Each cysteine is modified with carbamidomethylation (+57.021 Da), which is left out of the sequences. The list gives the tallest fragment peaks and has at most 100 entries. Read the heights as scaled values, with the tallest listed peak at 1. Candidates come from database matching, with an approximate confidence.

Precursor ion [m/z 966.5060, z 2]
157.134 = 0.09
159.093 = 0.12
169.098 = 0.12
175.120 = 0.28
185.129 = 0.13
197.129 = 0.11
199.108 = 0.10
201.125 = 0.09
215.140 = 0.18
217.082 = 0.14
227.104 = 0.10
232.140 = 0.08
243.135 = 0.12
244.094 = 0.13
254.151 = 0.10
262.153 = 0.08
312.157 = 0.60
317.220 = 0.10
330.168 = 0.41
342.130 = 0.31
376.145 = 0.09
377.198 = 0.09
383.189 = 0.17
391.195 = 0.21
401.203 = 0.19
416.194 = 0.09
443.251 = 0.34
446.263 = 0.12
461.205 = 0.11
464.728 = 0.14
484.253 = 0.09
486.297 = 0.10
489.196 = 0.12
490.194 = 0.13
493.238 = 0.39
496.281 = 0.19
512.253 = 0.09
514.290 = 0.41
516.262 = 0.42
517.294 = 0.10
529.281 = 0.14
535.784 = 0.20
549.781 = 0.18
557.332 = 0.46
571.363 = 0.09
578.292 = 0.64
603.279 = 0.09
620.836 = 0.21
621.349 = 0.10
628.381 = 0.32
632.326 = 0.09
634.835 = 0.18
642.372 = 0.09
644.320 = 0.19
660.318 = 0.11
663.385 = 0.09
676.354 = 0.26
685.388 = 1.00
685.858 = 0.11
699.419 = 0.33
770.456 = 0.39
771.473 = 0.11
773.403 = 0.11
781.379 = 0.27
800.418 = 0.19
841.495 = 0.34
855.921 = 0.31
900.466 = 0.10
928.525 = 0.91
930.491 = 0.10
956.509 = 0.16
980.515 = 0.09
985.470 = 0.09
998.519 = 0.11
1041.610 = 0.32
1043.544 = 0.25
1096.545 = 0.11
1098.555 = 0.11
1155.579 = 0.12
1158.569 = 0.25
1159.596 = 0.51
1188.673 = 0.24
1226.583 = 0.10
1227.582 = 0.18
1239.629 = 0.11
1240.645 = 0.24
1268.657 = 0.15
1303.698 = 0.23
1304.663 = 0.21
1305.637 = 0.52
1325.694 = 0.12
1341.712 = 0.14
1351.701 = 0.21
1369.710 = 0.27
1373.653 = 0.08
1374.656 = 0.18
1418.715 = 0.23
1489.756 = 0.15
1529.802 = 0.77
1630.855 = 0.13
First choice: DTIIAIFDSGVDPAAEGLK
Confidence: firm, 99%
PTMs: none | Chemical formula: C86H138N20O30 | Error: +4.5 ppm | Matched intensity: 26% | Cleavages seen: 13 of 18 | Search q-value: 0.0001 | Precursor neutral mass: 1930.997 Da
Interpreted peaks: 217.082: b2 | 312.157: b3-H2O | 317.220: y3 | 330.168: b3 | 443.251: b4 | 446.263: y4 | 486.297: a5 | 496.281: b5-H2O | 514.290: b5 | 517.294: y5 | 644.320: y13-H2O 2+ | 685.388: y7 | 800.418: y8 | 900.466: y18-NH3 2+ | 956.509: y10 | 1043.544: y11 | 1158.569: y12 | 1305.637: y13 | 1418.715: y14 | 1489.756: y15

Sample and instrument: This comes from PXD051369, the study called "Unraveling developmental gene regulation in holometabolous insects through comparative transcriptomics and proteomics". Sample source (organism): Bombyx mori. Sample details: material: whole animal; time: pupa, day 3 post-pupation; stage: pupa. The digesting enzyme was trypsin. Precursors were fragmented using HCD; instrument: Orbitrap Exploris 480.